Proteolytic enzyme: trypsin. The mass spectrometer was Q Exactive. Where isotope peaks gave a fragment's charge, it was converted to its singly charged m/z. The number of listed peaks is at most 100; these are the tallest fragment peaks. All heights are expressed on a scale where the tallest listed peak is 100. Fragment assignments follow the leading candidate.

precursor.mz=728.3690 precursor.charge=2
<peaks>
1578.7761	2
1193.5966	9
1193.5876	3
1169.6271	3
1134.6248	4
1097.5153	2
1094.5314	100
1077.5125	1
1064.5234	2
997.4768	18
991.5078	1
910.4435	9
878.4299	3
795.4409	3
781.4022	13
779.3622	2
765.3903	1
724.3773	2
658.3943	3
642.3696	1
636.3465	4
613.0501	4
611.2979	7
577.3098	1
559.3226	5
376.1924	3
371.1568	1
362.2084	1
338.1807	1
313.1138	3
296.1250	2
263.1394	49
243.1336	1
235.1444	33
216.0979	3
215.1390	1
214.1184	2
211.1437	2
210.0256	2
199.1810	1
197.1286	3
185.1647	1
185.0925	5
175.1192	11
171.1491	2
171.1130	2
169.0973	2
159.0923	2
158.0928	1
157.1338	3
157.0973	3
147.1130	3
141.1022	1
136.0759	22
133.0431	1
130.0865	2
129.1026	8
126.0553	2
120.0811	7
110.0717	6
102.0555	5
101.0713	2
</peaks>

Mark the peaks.
102.0555 imm. E
133.0431 imm. C(cam)
136.0759 imm. Y
157.0973 PS-CO internal
158.0928 y1-NH3
171.1130 GI internal
175.1192 y1
185.0925 PS internal
197.1286 VP internal
235.1444 a2
263.1394 b2
338.1807 y2
362.2084 b3
371.1568 PSEG internal
611.2979 y4
724.3773 y5
781.4022 y6
910.4435 y7
997.4768 y8
1077.5125 y9-NH3
1094.5314 y9
1193.5966 y10

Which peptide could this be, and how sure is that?
YVVPSEGIC(cam)IYR, probability 0.99

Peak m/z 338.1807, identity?
That peak, m/z 338.1807, is y2: the last 2 residues (YR), charge 1+.

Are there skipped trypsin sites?
None were missed.

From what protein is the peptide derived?
Fatty acid desaturase, putative (10C8.340, Q587G0), residues 396 to 407.